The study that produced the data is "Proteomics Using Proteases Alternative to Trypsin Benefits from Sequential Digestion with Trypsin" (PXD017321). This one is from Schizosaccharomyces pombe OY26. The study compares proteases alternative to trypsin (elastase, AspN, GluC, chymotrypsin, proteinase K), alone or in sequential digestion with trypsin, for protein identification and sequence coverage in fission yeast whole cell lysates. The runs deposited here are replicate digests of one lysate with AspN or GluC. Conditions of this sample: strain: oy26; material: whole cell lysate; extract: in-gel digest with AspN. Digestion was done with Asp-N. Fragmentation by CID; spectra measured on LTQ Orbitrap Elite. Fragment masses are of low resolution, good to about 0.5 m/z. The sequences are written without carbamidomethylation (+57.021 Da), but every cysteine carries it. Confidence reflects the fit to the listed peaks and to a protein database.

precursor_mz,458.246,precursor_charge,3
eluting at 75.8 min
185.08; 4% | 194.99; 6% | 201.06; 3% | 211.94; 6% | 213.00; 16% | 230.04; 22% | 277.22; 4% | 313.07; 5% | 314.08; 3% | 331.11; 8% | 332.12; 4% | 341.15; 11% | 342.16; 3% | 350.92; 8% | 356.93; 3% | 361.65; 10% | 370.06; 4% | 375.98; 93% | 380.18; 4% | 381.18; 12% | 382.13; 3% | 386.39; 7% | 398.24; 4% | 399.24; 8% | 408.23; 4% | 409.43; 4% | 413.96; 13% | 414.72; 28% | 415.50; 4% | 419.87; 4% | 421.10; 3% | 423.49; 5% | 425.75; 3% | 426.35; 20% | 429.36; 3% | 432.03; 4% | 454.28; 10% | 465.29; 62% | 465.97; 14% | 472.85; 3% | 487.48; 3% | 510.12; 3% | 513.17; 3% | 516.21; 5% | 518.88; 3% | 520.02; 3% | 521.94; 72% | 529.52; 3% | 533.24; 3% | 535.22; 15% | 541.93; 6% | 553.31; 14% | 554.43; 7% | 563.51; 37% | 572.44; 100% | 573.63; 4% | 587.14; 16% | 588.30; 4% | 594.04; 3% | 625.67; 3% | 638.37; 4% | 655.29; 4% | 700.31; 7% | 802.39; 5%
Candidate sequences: {"DNTITGAFVIKGH": "99%"}
Modified residues: none; Share of listed intensity explained: 56%; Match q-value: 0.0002; Protein match: Elongation factor 1-gamma (tef3, P40921); Residues: 344-356; Residues whose order the peaks leave open: D1-N2, G6-A7, K11-H13
Peak labels: {"213.00": "y2 or b2-NH3", "230.04": "b2", "313.07": "b3-H2O", "331.11": "b3", "341.15": "y3", "350.92": "y6++", "414.72": "y8++", "454.28": "y4", "465.29": "y9++", "521.94": "y10++", "535.22": "y5-H2O", "553.31": "y5", "563.51": "y11-H2O++", "572.44": "y11++", "655.29": "b7-H2O", "700.31": "y6", "802.39": "b8-H2O"}